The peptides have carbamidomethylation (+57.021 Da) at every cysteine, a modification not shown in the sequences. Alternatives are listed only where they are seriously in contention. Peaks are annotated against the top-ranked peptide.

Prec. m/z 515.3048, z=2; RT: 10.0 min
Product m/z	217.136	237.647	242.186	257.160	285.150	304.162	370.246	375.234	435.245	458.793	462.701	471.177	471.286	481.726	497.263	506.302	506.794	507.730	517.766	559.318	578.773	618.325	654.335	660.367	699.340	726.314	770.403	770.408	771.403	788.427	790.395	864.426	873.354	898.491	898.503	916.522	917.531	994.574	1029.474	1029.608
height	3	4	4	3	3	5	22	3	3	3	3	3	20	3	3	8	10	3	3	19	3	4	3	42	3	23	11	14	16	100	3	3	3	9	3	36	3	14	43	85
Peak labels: 375.234 -> y_3 +TVR, 559.318 -> y_5 +SP, 660.367 -> y_6 +T, 788.427 -> y_7 +Q, 916.522 -> y_8 +K, 242.186 -> b_2 +IK, 370.246 -> b_3 +Q, 471.286 -> b_4 +T, 257.160 -> y_2-NH3, 770.408 -> y_7-H2O, 771.403 -> y_7-NH3, 898.503 -> y_8-H2O, 506.302 -> p-H2O^2, 506.794 -> p-NH3^2, 1029.608 -> p, 917.531 -> y_8 M+1
Proposed sequence: IKQTSPTVR (confidence 0.99)
Modified residues: none
Monoisotopic mass: 1028.5978 Da
Precursor mass error: -2.7 ppm
Backbone bonds with an ion: 5 of 8
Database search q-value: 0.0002
Taxon: Caulobacter vibrioides
Order taken from the database: S5-P6, T7-R9

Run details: In terms of species, the sample is from Caulobacter vibrioides NA1000. Caulobacter vibrioides strains with mutated or truncated PcoB (outer membrane copper transporter) and PcoA were compared by proteomics of periplasmic/outer membrane fractions. The study asks how the PcoB N-terminal domain affects PcoA and PcoB abundance and stability. For digestion, trypsin was used. Instrument: timsTOF Pro.